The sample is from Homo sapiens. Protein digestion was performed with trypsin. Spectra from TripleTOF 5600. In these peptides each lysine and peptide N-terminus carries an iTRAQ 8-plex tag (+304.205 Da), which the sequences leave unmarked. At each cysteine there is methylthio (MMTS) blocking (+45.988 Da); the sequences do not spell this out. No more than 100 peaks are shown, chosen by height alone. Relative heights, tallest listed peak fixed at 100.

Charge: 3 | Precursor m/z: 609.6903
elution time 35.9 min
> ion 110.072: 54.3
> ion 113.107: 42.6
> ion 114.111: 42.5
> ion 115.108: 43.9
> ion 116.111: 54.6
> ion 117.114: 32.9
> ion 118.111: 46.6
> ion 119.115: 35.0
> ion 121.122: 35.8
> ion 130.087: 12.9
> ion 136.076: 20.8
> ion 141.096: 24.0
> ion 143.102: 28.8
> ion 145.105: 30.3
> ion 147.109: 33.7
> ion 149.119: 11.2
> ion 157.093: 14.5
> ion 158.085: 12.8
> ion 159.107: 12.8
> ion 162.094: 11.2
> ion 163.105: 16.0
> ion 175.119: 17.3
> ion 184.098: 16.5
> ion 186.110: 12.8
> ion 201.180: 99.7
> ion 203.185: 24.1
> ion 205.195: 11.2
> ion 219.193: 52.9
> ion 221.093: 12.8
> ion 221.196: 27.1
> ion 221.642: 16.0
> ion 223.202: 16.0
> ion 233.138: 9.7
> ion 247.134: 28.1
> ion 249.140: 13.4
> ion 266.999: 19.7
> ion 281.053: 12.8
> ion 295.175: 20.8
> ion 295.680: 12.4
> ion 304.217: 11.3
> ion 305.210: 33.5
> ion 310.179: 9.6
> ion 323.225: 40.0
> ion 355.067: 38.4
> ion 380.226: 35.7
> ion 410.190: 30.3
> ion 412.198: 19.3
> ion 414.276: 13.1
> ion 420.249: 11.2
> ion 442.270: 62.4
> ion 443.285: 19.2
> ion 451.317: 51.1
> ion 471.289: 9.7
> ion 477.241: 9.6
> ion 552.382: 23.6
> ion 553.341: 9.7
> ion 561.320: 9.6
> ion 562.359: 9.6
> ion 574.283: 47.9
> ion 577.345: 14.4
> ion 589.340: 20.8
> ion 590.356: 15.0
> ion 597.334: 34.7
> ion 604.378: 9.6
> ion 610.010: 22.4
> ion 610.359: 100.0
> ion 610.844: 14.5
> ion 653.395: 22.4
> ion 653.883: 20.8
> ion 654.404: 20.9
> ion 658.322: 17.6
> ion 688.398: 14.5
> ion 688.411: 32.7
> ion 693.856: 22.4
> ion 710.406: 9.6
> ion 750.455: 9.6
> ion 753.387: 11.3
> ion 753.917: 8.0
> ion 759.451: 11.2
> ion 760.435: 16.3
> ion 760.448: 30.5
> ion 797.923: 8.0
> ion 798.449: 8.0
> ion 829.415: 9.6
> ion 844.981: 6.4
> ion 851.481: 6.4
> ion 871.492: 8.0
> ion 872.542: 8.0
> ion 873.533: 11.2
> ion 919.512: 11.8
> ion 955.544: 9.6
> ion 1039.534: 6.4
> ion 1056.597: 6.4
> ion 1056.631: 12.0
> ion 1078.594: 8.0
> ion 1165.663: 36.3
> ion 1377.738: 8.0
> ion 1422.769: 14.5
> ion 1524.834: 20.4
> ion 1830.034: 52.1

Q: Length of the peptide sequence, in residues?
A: 11 amino acid residues.

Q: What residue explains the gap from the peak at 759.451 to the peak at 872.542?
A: The two peaks differ by 113.091; this matches leucine or isoleucine (L/I), residue mass 113.084.

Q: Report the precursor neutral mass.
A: 1826.049 Da, obtained as 3 × (m/z − 1.00728).

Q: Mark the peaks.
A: y1 +K 451.317, y6 955.544, b1 +H 442.270, b1^2 221.642, b2 +F 589.340, b2^2 295.175, b3 +V 688.411, b4 +A 759.451, b4^2 380.226, b5 +L 872.542, y5-NH3 851.481, y8-H2O^2 561.320, b6-H2O^2 471.289, a1 414.276, imm(H) 110.072, reporter ion 113.107, reporter ion 114.111, reporter ion 115.108, reporter ion 116.111, reporter ion 117.114, reporter ion 118.111, reporter ion 119.115, reporter ion 121.122

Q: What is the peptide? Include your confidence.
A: HFVALSTNTTK 98%

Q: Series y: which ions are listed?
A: y1 and y6.